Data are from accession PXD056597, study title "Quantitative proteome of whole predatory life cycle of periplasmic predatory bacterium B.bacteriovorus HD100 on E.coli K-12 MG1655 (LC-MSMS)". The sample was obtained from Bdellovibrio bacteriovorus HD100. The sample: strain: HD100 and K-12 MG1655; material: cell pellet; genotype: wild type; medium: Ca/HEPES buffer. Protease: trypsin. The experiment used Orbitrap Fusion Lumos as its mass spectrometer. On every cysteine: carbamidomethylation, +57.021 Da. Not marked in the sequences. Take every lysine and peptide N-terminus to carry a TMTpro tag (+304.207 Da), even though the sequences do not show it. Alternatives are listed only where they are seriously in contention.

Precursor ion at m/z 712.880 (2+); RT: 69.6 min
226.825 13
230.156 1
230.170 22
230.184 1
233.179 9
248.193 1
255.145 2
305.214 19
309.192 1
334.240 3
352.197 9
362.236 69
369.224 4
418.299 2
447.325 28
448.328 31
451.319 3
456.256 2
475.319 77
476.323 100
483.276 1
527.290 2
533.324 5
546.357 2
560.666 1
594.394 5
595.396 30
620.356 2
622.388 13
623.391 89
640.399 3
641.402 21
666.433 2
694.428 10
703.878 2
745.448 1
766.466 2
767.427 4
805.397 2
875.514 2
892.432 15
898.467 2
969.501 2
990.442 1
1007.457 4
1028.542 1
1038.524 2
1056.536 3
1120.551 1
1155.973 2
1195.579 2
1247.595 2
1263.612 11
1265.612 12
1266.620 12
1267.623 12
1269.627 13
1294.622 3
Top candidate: LDSFMASPPR
Posterior probability: 0.90
Other contenders: none close
PTMs: only the fixed ones; Elemental formula: C57[13C]7H102N14[15N]2O18S; Monoisotopic mass: 1423.7454 Da; Share of listed intensity explained: 12%; Bond coverage: 7 of 9; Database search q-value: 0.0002; Protein: Fe2OG dioxygenase domain-containing protein (Bd2023, Q6MLI6); Organism: Bdellovibrio bacteriovorus; Order taken from the database: P8-R10
Assignments:
  255.145 y(2)-17
  305.214 intact tag
  352.197 y(3)-17
  369.224 y(3)
  418.299 b(1)
  456.256 y(4)
  527.290 y(5)
  533.324 b(2)
  620.356 b(3)
  703.878 p-18^2
  767.427 b(4)
  805.397 y(7)
  892.432 y(8)
  898.467 b(5)
  969.501 b(6)
  990.442 y(9)-17
  1007.457 y(9)
  1028.542 a(7)
  1038.524 b(7)-18
  1056.536 b(7)